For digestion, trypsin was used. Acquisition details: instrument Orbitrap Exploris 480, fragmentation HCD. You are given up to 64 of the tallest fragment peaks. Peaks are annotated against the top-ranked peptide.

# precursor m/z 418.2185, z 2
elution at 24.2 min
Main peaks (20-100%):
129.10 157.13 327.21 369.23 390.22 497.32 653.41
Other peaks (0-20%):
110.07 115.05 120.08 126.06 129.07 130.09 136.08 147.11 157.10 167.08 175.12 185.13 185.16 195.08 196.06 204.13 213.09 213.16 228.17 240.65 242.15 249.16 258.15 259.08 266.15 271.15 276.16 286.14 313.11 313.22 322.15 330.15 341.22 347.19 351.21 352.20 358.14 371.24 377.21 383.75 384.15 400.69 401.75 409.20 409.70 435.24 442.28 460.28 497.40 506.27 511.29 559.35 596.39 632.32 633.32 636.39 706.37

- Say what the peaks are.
  129.10 = y1-H2O | 259.08 = b2-H2O | 559.35 = y5 | 347.19 = y3 | 147.11 = y1 | 460.28 = y4 | 130.09 = y1-NH3 | 358.14 = b3-H2O | 276.16 = y2 | 258.15 = y2-H2O | 706.37 = y6 | 213.09 = b2-CH4SO

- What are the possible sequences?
  - EM[+15.9949]VLAEK | 99%

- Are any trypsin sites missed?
  Zero.

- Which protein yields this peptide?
  Dolichyl-diphosphooligosaccharide--protein glycosyltransferase subunit MAGT1 (rCG_38031, A6IV36), residues 67 to 73; number of other genes with the same peptide: 1.